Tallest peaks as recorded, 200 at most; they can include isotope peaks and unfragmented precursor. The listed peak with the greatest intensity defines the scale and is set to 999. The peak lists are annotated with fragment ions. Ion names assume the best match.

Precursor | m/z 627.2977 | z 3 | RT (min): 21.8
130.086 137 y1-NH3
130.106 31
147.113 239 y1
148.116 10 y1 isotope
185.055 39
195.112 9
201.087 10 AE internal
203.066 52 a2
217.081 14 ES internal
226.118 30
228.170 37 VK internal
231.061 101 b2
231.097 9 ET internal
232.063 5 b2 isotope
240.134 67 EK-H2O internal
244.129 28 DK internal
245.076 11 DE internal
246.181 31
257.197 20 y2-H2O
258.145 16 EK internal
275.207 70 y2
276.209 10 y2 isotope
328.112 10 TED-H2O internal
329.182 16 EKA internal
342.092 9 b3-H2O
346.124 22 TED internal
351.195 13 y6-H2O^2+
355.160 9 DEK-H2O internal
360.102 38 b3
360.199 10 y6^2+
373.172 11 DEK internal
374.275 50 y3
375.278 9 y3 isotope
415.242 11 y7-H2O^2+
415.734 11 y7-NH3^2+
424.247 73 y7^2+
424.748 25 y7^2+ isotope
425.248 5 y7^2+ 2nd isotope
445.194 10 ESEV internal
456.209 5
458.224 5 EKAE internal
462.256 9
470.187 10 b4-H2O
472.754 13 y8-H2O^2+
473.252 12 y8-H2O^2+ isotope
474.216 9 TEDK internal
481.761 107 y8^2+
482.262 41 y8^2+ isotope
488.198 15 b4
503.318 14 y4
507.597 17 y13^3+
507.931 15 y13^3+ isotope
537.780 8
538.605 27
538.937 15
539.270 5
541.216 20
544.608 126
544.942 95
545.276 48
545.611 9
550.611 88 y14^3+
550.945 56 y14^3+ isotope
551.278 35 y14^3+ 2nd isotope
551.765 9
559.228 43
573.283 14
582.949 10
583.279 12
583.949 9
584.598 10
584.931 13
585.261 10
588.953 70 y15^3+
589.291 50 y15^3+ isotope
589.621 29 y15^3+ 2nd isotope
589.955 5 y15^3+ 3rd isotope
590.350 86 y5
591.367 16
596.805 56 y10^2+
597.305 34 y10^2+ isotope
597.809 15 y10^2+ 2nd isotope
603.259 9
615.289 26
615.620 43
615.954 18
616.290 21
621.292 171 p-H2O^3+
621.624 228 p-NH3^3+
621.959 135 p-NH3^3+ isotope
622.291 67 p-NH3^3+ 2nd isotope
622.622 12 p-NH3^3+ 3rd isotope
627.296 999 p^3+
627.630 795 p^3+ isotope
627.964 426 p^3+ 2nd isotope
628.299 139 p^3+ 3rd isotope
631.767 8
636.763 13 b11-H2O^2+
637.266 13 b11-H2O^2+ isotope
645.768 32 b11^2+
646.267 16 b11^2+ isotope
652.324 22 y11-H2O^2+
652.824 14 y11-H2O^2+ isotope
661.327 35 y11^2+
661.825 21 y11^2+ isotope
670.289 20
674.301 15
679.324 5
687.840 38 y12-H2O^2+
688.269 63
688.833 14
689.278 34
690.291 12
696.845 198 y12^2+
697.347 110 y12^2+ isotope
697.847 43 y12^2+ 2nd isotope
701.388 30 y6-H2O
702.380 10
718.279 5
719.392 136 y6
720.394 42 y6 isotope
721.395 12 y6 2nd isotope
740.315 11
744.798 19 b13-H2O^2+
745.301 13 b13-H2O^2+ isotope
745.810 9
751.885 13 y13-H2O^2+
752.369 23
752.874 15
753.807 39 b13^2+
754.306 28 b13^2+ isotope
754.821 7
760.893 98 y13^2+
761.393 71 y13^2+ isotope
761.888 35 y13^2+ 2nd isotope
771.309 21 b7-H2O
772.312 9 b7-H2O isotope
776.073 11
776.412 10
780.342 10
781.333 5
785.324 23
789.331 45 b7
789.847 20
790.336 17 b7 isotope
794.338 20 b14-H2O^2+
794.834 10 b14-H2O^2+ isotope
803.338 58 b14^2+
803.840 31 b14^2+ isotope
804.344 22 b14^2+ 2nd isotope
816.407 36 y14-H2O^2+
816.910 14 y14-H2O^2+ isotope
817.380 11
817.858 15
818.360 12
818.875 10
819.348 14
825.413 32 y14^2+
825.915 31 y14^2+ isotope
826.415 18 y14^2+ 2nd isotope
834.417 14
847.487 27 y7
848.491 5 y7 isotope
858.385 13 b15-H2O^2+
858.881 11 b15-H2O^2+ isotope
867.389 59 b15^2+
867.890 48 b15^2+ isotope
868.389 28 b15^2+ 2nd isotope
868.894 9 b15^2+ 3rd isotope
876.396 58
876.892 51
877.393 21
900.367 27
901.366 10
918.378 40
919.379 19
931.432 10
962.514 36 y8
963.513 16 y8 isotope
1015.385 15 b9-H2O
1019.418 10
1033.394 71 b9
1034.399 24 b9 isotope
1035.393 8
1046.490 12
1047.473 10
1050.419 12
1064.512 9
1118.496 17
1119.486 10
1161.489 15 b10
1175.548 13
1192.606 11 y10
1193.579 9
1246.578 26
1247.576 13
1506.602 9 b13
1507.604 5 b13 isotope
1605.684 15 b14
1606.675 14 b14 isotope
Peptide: DDEKAETEDKESEVKK, confident, 99%
PTMs: none; Formula: C76H126N20O35; Precursor mass error: +1.0 ppm; Matched intensity: 81%; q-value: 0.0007; Order taken from the database: none

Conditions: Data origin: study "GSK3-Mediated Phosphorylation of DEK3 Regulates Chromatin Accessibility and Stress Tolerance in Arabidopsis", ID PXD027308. The sample was prepared from Arabidopsis thaliana. Conditions of this sample: material: seedling nuclei; time: 10 days old; genotype: DEK3-GFP wild type; treatment: GFP immunoprecipitation; extract: anti-GFP pull-down of cross-linked nuclear extract. The sample was digested using trypsin. Measured on Q Exactive (HCD).